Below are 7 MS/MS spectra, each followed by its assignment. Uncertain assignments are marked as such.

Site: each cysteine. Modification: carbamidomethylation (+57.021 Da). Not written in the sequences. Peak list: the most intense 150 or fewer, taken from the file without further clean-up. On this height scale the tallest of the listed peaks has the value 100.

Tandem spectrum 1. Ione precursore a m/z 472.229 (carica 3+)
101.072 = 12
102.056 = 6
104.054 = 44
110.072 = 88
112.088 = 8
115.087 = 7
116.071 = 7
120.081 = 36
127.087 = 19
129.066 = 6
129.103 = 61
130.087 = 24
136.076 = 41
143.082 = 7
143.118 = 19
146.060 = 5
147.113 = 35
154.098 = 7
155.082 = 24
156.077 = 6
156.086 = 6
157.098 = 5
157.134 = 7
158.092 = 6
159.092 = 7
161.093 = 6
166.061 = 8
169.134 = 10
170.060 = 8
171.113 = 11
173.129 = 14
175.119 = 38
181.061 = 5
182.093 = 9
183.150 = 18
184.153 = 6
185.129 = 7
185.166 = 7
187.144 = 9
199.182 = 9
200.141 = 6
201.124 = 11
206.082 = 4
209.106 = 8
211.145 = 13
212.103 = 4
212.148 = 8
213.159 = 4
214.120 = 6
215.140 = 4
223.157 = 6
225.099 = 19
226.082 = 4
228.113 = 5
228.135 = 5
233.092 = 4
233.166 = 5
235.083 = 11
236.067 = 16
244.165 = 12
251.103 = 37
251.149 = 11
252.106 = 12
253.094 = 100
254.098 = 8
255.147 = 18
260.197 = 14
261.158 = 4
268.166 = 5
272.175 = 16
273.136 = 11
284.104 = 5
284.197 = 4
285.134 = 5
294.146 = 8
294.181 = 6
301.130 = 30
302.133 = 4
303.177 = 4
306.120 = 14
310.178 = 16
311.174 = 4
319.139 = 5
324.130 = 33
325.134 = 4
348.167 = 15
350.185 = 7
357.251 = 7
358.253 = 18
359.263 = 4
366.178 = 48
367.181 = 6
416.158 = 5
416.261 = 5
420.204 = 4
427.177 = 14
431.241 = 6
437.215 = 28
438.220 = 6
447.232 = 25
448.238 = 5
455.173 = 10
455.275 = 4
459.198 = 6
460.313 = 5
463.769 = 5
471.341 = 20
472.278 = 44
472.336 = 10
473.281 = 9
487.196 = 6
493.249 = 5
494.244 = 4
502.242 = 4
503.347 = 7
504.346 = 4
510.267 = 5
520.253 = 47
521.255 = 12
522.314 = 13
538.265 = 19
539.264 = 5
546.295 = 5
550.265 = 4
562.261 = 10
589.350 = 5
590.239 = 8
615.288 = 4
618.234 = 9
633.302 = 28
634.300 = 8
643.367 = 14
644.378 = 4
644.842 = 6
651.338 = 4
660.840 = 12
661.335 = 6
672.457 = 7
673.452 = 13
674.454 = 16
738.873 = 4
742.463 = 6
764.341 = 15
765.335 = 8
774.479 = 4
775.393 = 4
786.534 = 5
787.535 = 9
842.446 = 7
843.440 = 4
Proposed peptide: DHLATIMADHYK
Probability: 99%
Monoisotopic mass: 1413.6711 Da
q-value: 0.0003
Observed mass: 1413.665 Da
Order not shown by the fragments: D1-H2
Peak annotations: 104.054 = Imm-M; 110.072 = Imm-H; 129.103 = y1-H2O; 130.087 = y1-NH3; 136.076 = Imm-Y; 147.113 = y1; 225.099 = a2; 235.083 = b2-H2O; 253.094 = b2; 254.098 = b2 iso1; 310.178 = y2; 324.130 = int. ADH; 325.134 = int. ADH iso1; 348.167 = b3-H2O; 366.178 = b3; 367.181 = b3 iso1; 416.158 = int. DHY; 437.215 = b4; 438.220 = b4 iso1; 447.232 = y3; 448.238 = y3 iso1; 455.173 = int. MADH; 487.196 = int. ADHY; 510.267 = a5; 520.253 = b5-H2O; 521.255 = b5-H2O iso1; 538.265 = b5; 539.264 = b5 iso1; 562.261 = y4; 615.288 = y5-H2O; 633.302 = y5; 634.300 = y5 iso1; 764.341 = y6

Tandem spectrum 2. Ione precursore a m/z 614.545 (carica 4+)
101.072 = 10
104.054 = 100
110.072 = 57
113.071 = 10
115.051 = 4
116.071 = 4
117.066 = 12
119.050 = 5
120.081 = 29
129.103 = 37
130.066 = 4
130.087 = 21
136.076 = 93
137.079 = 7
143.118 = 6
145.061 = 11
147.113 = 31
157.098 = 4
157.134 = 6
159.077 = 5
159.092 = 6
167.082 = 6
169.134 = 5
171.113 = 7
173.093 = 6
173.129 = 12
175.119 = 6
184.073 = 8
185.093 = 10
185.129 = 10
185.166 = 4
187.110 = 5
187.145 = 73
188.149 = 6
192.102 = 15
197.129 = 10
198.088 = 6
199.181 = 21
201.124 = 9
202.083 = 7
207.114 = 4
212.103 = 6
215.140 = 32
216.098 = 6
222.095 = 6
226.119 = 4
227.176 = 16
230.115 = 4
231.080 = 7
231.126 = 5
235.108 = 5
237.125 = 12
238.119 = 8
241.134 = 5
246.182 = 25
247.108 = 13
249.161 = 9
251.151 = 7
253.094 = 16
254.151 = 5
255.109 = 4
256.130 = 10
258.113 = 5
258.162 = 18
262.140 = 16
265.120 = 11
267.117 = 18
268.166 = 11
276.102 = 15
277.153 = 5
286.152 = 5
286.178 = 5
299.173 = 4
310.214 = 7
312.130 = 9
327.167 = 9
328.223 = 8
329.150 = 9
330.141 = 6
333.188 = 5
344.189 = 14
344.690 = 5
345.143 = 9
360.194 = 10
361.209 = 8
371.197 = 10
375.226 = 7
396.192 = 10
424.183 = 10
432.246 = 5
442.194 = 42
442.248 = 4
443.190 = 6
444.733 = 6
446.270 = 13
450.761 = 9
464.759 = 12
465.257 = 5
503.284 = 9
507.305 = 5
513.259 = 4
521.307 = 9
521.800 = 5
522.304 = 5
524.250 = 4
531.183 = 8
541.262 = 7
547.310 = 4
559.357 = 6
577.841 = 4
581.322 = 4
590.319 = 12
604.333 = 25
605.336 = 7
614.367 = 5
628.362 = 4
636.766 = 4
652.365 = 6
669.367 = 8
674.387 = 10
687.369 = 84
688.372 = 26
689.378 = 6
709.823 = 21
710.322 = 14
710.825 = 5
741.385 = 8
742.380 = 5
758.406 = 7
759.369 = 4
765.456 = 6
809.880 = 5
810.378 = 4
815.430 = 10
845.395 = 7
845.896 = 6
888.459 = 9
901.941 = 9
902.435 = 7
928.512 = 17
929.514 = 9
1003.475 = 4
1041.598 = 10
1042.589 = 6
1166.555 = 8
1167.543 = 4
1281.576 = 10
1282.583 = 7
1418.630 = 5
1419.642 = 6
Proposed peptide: SGMYTILATVHDYDFHGTALDK
Probability: 99%
Monoisotopic mass: 2454.1526 Da
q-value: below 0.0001
Observed mass: 2454.151 Da
Order not shown by the fragments: S1-G2, Y4-I6, T9-V10, Y13-D14, T18-A19
Peak annotations: 104.054 = Imm-M; 110.072 = Imm-H; 117.066 = a2; 120.081 = Imm-F; 129.103 = y1-H2O; 130.087 = y1-NH3; 136.076 = Imm-Y; 137.079 = Imm-Y iso1; 145.061 = b2; 147.113 = y1; 212.103 = int. GTA-H2O; 230.115 = int. GTA; 262.140 = y2; 268.166 = int. LAT-H2O; 276.102 = b3; 286.178 = int. LAT; 310.214 = int. TIL-H2O; 328.223 = int. TIL; 371.197 = y7^2+; 375.226 = y3; 444.733 = y8^2+; 531.183 = int. HDYD; 547.310 = y5; 604.333 = y6; 605.336 = y6 iso1; 709.823 = y12^2+; 710.322 = y12^2+ iso1; 710.825 = y12^2+ iso2; 741.385 = y7; 809.880 = y14^2+; 810.378 = y14^2+ iso1; 845.395 = y15^2+; 845.896 = y15^2+ iso1; 888.459 = y8; 901.941 = y16^2+; 902.435 = y16^2+ iso1; 1166.555 = y10; 1281.576 = y11; 1282.583 = y11 iso1; 1418.630 = y12; 1419.642 = y12 iso1

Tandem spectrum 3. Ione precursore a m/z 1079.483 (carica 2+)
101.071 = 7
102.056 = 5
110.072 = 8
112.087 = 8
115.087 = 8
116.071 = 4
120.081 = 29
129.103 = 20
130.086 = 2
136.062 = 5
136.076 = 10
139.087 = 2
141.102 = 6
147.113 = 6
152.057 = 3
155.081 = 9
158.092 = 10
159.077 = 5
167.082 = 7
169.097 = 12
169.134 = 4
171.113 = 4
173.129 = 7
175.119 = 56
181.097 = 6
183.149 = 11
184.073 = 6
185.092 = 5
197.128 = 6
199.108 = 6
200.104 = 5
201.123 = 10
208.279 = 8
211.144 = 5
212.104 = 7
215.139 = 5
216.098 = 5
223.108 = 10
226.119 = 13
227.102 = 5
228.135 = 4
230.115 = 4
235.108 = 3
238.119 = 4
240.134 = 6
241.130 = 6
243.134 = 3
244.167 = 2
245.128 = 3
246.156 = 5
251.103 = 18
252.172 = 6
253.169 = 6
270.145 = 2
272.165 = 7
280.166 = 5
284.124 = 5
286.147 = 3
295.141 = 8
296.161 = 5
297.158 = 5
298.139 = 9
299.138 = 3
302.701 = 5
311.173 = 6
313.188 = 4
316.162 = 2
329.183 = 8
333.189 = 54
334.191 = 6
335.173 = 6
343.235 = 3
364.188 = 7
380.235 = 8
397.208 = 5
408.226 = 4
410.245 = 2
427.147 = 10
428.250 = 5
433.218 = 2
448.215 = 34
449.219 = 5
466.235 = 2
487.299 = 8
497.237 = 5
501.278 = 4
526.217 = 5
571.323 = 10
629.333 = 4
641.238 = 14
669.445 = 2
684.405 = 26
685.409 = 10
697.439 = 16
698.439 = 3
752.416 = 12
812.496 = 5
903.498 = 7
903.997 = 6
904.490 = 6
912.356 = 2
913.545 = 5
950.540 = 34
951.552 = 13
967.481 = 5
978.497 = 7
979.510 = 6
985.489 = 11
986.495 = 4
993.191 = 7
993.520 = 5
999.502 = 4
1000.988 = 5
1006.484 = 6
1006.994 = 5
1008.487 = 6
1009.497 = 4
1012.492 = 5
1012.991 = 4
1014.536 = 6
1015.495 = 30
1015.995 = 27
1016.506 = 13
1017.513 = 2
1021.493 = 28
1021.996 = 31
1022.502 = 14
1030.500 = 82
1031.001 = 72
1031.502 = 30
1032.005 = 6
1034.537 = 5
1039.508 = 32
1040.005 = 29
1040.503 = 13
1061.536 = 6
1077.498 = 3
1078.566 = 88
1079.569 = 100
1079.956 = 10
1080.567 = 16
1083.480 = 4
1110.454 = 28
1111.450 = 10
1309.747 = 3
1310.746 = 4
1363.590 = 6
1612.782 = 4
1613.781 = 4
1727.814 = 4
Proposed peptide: SLAGVLRPSS(+79.97)PTSMMDDSAR
Probability: 80%
Close rivals: SLAGVLRPS(+79.97)SPTSMMDDSAR - 15%
The fragments leave the site open.
Observed mass: 2156.951 Da
Peak annotations under the best match: 112.087 = Imm-R-NH3; 158.092 = y1-NH3; 173.129 = a2; 175.119 = y1; 201.123 = b2; 228.135 = int. AGV; 244.167 = a3; 246.156 = y2; 311.173 = b4-H2O; 316.162 = y3-NH3; 329.183 = b4; 333.189 = y3; 334.191 = y3 iso1; 410.245 = b5-H2O; 428.250 = b5; 448.215 = y4; 449.219 = y4 iso1; 669.445 = a7; 697.439 = b7; 698.439 = b7 iso1; 912.356 = y8; 950.540 = b10-H3PO4; 1030.500 = precursor-H3PO4^2+; 1031.001 = precursor-H3PO4^2+ iso1; 1031.502 = precursor-H3PO4^2+ iso2; 1032.005 = precursor-H3PO4^2+ iso3; 1110.454 = y10; 1111.450 = y10 iso1; 1612.782 = b16-H3PO4; 1613.781 = b16-H3PO4 iso1; 1727.814 = b17-H3PO4

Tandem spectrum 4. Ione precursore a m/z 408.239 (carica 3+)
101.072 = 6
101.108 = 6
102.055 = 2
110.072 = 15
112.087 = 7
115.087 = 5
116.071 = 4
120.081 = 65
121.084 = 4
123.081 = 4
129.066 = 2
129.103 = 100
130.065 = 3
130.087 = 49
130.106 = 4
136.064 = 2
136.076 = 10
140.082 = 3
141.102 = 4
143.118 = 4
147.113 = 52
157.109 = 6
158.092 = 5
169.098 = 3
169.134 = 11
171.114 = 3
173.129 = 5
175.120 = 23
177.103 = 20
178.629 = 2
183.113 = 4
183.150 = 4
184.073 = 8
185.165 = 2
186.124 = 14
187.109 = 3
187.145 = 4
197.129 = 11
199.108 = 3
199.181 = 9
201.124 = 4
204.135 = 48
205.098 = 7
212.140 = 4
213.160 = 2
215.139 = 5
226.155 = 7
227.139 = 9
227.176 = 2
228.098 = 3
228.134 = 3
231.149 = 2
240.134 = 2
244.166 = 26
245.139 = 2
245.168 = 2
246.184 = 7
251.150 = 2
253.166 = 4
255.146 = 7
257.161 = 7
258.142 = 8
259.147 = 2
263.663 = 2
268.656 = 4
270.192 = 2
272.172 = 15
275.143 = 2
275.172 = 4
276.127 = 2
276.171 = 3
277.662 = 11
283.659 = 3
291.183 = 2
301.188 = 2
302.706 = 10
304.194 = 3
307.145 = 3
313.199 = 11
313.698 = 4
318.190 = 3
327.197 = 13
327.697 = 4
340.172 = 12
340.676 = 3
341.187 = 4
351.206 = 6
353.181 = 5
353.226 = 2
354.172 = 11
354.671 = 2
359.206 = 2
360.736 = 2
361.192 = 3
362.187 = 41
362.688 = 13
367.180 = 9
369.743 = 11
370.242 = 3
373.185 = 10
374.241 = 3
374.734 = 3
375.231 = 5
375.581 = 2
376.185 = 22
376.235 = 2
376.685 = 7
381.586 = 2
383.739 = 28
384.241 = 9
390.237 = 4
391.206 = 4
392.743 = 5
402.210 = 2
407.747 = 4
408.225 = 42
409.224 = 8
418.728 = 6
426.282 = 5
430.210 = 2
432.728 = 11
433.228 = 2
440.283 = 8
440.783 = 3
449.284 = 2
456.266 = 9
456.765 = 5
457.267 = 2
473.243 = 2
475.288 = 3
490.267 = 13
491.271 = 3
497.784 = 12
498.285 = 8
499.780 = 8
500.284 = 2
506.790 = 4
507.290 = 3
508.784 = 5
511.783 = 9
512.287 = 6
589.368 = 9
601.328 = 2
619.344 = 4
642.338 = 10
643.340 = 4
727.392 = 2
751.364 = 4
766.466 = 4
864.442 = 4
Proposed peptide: RRAS(+79.97)TVLIVK
Probability: 90%
Close rivals: RRAST(+79.97)VLIVK - 10%
The fragments leave the site open.
Monoisotopic mass: 1221.6959 Da
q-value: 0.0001
Observed mass: 1221.695 Da
Order not shown by the fragments: A3-S4, T5-V6
Peak annotations under the best match: 101.108 = Imm-K; 112.087 = Imm-R-NH3; 129.103 = y1-H2O; 130.087 = y1-NH3; 130.106 = y1-H2O iso1; 147.113 = y1; 157.109 = b2^2+; 227.139 = b4-H3PO4^2+; 246.184 = y2; 276.127 = b4^2+; 277.662 = b5-H3PO4^2+; 327.197 = b6-H3PO4^2+; 327.697 = b6-H3PO4^2+ iso1; 367.180 = b6-H2O^2+; 375.581 = precursor-H3PO4^3+; 376.185 = b6^2+; 376.685 = b6^2+ iso1; 383.739 = b7-H3PO4^2+; 384.241 = b7-H3PO4^2+ iso1; 432.728 = b7^2+; 433.228 = b7^2+ iso1; 440.283 = b8-H3PO4^2+; 440.783 = b8-H3PO4^2+ iso1; 751.364 = b6; 766.466 = b7-H3PO4; 864.442 = b7

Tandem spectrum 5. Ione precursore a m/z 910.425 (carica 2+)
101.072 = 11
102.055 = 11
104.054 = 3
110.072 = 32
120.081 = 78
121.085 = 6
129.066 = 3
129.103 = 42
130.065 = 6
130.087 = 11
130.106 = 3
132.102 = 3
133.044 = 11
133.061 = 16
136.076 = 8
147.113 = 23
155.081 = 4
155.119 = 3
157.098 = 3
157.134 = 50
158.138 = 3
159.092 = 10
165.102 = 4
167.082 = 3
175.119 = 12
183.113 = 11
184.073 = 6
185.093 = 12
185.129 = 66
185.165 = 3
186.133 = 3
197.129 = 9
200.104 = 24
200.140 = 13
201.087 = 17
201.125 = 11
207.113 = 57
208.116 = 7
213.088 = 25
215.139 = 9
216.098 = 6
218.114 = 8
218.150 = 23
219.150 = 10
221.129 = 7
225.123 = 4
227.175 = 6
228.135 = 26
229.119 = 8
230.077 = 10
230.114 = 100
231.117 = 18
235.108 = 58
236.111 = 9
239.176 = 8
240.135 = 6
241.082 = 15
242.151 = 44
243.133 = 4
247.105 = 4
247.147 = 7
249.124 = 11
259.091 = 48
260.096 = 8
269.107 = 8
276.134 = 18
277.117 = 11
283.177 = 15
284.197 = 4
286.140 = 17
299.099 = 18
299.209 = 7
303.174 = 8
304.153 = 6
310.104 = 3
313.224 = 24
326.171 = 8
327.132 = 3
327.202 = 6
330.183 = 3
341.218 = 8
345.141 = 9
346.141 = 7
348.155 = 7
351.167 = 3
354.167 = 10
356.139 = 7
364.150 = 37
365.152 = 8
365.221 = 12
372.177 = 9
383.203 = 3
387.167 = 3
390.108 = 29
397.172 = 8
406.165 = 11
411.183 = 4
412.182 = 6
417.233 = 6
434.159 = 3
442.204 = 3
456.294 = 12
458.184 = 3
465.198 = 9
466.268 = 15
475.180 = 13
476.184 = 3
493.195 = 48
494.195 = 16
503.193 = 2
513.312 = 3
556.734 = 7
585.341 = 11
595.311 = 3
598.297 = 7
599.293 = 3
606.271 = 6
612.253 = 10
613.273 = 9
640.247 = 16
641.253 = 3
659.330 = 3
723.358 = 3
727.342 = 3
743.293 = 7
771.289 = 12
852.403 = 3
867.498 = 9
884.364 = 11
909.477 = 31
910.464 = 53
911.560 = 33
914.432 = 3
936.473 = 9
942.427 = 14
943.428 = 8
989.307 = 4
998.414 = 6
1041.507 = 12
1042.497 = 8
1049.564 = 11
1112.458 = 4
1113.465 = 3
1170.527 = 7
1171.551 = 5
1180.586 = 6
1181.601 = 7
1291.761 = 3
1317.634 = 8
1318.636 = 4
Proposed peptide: NDCLHMINNLETFAK
Probability: 99%
Monoisotopic mass: 1818.8393 Da
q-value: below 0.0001
Observed mass: 1818.835 Da
Order not shown by the fragments: N1-D2
Peak annotations: 102.055 = Imm-E; 104.054 = Imm-M; 110.072 = Imm-H; 120.081 = Imm-F; 121.085 = Imm-F iso1; 129.103 = y1-H2O; 130.087 = y1-NH3; 130.106 = y1-H2O iso1; 133.044 = Imm-C(cam); 147.113 = y1; 200.140 = y2-H2O; 201.125 = y2-NH3; 218.150 = y2; 230.077 = b2; 365.221 = y3; 390.108 = b3; 411.183 = int. CLH; 466.268 = y4; 503.193 = b4; 556.734 = b9^2+; 595.311 = y5; 612.253 = a5; 613.273 = b10^2+; 640.247 = b5; 641.253 = b5 iso1; 659.330 = y11^2+; 743.293 = a6; 771.289 = b6; 884.364 = b7; 936.473 = y8; 998.414 = b8; 1049.564 = y9; 1112.458 = b9; 1113.465 = b9 iso1; 1180.586 = y10; 1317.634 = y11; 1318.636 = y11 iso1

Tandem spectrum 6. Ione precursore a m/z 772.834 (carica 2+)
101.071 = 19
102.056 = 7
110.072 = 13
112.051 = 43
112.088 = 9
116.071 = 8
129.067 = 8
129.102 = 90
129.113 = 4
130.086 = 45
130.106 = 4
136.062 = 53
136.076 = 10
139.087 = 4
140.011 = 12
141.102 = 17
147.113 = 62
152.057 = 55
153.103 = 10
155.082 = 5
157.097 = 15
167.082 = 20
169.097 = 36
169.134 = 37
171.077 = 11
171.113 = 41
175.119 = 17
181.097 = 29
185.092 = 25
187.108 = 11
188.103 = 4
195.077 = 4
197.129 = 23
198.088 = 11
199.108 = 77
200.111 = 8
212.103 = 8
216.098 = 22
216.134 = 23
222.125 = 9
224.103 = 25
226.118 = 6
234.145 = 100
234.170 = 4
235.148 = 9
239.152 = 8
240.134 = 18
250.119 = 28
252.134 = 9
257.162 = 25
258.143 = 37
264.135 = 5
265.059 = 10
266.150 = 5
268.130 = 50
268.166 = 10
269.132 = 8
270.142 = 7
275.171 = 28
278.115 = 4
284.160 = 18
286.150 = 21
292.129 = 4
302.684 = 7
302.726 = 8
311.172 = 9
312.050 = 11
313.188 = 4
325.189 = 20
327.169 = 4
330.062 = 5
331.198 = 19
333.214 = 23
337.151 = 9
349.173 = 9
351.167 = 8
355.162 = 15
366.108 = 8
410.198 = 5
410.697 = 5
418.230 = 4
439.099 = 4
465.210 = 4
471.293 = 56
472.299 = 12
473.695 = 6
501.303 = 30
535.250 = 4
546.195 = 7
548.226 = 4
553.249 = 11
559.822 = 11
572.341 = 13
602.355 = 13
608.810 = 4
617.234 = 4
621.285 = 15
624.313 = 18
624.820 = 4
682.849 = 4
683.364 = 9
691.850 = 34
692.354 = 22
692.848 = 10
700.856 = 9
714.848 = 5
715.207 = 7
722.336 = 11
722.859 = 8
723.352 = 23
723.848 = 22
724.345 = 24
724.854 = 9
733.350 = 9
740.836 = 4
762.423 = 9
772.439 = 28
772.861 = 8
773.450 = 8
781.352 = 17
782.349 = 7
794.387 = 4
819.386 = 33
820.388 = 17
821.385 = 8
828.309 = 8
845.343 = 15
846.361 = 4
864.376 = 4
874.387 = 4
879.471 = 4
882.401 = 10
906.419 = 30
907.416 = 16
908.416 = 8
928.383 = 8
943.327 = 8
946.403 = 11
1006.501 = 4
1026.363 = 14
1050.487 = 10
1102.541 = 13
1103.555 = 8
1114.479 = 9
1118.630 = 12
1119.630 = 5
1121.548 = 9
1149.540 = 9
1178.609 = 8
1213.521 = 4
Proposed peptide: RES(+79.97)M(+15.99)DIDTPAVSK
Probability: 99%
Monoisotopic mass: 1543.6589 Da
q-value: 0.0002
Observed mass: 1543.653 Da
Order not shown by the fragments: R1-E2, S3-D5, P9-A10
Peak annotations: 102.056 = Imm-E; 112.088 = Imm-R-NH3; 129.102 = y1-H2O; 129.113 = a1; 130.086 = y1-NH3; 130.106 = y1-H2O iso1; 147.113 = y1; 216.134 = y2-H2O; 234.145 = y2; 235.148 = y2 iso1; 286.150 = b2; 333.214 = y3; 473.695 = b8-H3PO4^2+; 501.303 = y5; 602.355 = y6; 617.234 = b5-H3PO4; 715.207 = b5; 740.836 = precursor-CH4SO^2+; 828.309 = b6; 845.343 = b7-H3PO4; 943.327 = b7; 946.403 = b8-H3PO4; 1026.363 = b8-H2O; 1114.479 = b10-H3PO4

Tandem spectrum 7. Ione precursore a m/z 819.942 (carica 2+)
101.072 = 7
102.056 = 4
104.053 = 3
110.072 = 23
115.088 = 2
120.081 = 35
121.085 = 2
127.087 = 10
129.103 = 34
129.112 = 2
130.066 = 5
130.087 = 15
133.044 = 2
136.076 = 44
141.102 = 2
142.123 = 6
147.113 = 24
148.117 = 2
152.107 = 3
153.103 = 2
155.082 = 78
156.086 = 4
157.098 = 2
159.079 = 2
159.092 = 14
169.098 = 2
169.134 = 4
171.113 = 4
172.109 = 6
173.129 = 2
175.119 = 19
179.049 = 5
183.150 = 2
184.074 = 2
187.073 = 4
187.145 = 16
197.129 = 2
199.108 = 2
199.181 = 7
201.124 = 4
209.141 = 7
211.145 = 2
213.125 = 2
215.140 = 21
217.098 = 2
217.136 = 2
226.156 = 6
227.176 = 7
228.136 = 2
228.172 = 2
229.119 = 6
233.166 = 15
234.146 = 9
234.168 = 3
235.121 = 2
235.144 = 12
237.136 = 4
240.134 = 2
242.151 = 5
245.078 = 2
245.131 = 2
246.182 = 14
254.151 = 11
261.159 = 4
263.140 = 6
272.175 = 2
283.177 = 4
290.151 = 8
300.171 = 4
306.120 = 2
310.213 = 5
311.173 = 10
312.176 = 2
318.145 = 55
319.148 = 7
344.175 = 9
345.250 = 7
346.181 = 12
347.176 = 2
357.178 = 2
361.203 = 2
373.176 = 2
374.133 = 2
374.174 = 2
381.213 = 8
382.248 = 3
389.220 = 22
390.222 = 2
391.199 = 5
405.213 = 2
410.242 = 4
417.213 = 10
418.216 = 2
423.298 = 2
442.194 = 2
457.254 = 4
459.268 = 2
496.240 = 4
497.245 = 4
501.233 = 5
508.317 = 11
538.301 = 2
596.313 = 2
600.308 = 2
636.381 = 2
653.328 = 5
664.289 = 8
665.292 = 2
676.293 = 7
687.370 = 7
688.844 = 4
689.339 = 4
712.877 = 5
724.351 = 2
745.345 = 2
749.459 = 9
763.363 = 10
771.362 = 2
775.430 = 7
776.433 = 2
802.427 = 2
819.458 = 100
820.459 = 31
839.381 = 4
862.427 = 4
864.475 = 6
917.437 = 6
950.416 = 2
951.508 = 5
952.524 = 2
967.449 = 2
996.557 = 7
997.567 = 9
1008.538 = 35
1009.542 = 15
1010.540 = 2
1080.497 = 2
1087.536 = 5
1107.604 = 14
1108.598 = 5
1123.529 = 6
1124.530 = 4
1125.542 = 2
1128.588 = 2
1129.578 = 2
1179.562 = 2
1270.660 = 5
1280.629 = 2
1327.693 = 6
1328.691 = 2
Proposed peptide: LTPGYVGSDLQYVVK
Probability: 99%
Monoisotopic mass: 1637.8665 Da
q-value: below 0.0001
Observed mass: 1637.869 Da
Order not shown by the fragments: L1-T2
Peak annotations: 101.072 = Imm-Q; 129.103 = y1-H2O; 130.087 = y1-NH3; 136.076 = Imm-Y; 147.113 = y1; 148.117 = y1 iso1; 187.145 = a2; 197.129 = b2-H2O; 215.140 = b2; 228.172 = y2-H2O; 246.182 = y2; 318.145 = int. PGY; 319.148 = int. PGY iso1; 345.250 = y3; 357.178 = int. DLQ; 391.199 = int. QYV; 405.213 = int. LQY; 417.213 = int. PGYV; 418.216 = int. PGYV iso1; 508.317 = y4; 636.381 = y5; 712.877 = y13^2+; 749.459 = y6; 864.475 = y7; 951.508 = y8; 1008.538 = y9; 1009.542 = y9 iso1; 1010.540 = y9 iso2; 1107.604 = y10; 1108.598 = y10 iso1; 1270.660 = y11; 1327.693 = y12; 1328.691 = y12 iso1

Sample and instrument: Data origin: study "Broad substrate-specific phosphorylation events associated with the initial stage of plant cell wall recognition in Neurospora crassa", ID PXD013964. Organism of origin: Neurospora crassa. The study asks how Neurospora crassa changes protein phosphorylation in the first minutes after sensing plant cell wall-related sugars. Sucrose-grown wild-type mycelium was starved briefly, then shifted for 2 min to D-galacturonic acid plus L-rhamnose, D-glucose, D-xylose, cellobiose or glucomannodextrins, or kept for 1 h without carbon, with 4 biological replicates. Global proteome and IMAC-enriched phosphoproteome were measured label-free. Digestion of the proteins employed trypsin. Instrument | Q Exactive.